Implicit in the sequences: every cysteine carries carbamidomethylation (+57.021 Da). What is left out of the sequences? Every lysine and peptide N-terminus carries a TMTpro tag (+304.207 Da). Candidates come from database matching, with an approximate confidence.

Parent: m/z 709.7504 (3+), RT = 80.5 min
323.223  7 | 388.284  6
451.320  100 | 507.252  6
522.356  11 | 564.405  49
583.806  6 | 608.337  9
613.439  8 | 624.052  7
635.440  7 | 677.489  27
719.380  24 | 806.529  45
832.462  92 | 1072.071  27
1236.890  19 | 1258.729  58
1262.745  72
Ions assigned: 451.320 y1; 564.405 y2; 677.489 y3; 719.380 b3; 806.529 y4; 832.462 b4
Likeliest peptide: HNYLPFIMELLK with an M+1 precursor (near certain)
PTMs: only the fixed ones
Theoretical neutral mass: 2125.2255 Da
Share of listed intensity explained: 58%
Protein's organism: Homo sapiens
Precursor neutral mass: 2126.229 Da (M+1 peak)
Residues whose order the peaks leave open: H1-Y3, P5-M8

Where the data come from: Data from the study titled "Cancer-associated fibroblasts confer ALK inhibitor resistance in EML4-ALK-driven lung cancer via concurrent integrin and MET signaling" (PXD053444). Organism(s): Homo sapiens. Experimental condition: run type: fraction series; extract: whole proteome (no phospho-enrichment); tmt channels: vehicle (DMSO) or ALK inhibitor (AL1), monoculture or coculture with fibroblasts, 4 replicates each; fraction: 09. Enzyme: trypsin. These spectra were measured on Q Exactive.